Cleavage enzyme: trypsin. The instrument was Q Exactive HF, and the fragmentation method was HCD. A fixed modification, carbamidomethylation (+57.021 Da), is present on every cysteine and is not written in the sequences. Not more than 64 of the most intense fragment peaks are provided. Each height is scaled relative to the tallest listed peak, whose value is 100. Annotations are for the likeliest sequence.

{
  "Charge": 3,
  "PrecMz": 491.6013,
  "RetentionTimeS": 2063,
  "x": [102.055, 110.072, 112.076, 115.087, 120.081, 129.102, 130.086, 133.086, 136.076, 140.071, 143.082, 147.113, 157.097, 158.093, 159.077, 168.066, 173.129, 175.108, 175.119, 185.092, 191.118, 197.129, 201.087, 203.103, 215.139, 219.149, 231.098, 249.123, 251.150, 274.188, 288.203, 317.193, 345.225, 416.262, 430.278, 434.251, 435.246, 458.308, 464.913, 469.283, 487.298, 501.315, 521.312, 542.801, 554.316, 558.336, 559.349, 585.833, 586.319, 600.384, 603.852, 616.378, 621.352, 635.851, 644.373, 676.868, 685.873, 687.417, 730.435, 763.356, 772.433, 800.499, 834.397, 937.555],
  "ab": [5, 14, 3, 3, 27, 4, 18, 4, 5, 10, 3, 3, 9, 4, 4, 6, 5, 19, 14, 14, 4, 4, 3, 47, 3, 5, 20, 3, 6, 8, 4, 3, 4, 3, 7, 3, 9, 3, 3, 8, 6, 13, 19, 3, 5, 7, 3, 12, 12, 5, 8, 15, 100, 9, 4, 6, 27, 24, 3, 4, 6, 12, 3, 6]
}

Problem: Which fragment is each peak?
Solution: 175.119: y_1+ +R, 288.203: y_2+ +L, 345.225: y_3+ +G, 458.308: y_4+ +L, 616.378: y_6+ +GT, 687.417: y_7+ +A, 800.499: y_8+ +L, 937.555: y_9+ +H, 469.283: y_9++, 542.801: y_10++ +M(+15.99), 586.319: y_11++ +S, 635.851: y_12++ +V, 203.103: b_2+ +TT, 158.093: y_1-NH3+, 554.316: y_11-CH4SO++, 603.852: y_12-CH4SO++, 185.092: b_2-H2O+, 175.108: a_2+, 110.072: imm(H)

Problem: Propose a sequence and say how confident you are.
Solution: TTVSM(+15.99)HLAGTLGLR
Confidence: 0.99
Not ruled out: none close

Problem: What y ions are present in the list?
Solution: y1, y2, y3, y4, y6, y7, y8, y9, y10, y11 and y12.

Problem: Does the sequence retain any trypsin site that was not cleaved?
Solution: None.

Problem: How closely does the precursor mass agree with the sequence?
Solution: The computed m/z is 491.6012; the error is therefore +0.3 ppm.